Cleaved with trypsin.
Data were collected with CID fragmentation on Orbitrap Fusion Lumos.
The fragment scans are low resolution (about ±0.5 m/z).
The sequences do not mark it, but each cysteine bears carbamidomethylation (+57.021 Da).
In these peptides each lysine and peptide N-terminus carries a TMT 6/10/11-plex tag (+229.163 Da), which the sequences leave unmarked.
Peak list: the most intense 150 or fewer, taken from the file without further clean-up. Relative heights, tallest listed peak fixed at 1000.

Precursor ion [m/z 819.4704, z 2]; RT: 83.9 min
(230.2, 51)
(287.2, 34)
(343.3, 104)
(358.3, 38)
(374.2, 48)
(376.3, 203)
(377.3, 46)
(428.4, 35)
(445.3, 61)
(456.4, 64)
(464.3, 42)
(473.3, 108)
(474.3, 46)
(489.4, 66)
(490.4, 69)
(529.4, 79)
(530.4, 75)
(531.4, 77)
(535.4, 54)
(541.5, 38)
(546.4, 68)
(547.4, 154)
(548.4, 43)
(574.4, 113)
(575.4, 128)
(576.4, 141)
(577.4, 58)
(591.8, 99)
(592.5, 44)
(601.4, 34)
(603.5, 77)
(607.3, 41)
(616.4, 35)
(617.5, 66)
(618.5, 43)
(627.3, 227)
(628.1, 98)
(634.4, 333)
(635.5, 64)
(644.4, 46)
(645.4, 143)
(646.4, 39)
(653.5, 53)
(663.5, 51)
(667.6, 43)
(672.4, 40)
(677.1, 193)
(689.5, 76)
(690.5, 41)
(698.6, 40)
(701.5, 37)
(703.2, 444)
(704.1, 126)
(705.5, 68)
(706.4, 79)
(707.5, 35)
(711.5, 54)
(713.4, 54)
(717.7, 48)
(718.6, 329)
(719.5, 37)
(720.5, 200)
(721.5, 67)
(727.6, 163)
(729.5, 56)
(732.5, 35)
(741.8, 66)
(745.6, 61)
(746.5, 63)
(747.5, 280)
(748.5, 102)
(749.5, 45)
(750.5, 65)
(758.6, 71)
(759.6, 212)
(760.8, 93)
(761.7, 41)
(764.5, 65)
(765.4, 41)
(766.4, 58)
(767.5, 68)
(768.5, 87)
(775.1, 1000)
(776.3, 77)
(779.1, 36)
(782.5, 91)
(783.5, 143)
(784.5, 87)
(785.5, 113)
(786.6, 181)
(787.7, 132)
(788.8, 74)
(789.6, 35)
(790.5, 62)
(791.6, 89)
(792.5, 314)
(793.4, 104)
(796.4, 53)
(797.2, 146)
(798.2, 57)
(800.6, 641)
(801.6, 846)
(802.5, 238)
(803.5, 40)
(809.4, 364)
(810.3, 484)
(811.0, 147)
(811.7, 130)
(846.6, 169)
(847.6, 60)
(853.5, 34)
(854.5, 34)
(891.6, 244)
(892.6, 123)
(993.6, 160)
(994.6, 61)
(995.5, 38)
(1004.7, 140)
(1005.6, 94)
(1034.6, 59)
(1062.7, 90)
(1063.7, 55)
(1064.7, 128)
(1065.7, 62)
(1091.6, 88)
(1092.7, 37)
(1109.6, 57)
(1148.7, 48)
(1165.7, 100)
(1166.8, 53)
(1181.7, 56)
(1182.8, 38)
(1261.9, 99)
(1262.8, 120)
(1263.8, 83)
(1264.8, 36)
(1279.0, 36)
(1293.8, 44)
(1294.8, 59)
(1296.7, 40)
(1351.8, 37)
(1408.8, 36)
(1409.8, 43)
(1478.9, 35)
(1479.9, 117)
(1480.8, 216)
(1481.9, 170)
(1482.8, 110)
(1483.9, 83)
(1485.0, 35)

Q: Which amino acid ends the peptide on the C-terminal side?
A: Lysine, symbol K.

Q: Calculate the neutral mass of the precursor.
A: 1636.926 Da, where the mass equals 2 times (m/z − 1.00728).

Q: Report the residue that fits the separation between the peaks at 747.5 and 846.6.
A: The residue mass of valine (V) is 99.1, which matches the gap of 99.1.

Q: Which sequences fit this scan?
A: GWTAFVLSGNK [0.99]

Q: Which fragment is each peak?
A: 287.2: b1, 358.3: y1-H2O, 376.3: y1, 377.3: y1 iso1, 445.3: a2, 473.3: b2, 474.3: b2 iso1, 490.4: y2, 529.4: y3-H2O, 546.4: a3, 547.4: y3, 548.4: y3 iso1, 574.4: b3, 616.4: y4-H2O, 627.3: b4-H2O, 634.4: y4, 635.5: y4 iso1, 645.4: b4, 646.4: b4 iso1, 729.5: y5-H2O, 747.5: y5, 748.5: y5 iso1, 764.5: a5, 792.5: b5, 793.4: b5 iso1, 810.3: precursor-H2O 2+, 846.6: y6, 847.6: y6 iso1, 891.6: b6, 892.6: b6 iso1, 993.6: y7, 994.6: y7 iso1, 1004.7: b7, 1005.6: b7 iso1, 1064.7: y8, 1065.7: y8 iso1, 1091.6: b8, 1092.7: b8 iso1, 1165.7: y9, 1166.8: y9 iso1, 1262.8: b10, 1263.8: b10 iso1, 1351.8: y10

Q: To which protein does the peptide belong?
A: N6-adenine-specific DNA methylase-like (Synpcc7942_1263, Q31NS6), residues 333 to 343 (shared; other genes: 1).

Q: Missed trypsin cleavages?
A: Missed sites: 0.

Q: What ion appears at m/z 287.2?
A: The ion b1 gives the peak at m/z 287.2; it corresponds to the first residue (G), charge 1+.

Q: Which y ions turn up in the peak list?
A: y1, y2, y3, y4, y5, y6, y7, y8, y9 and y10.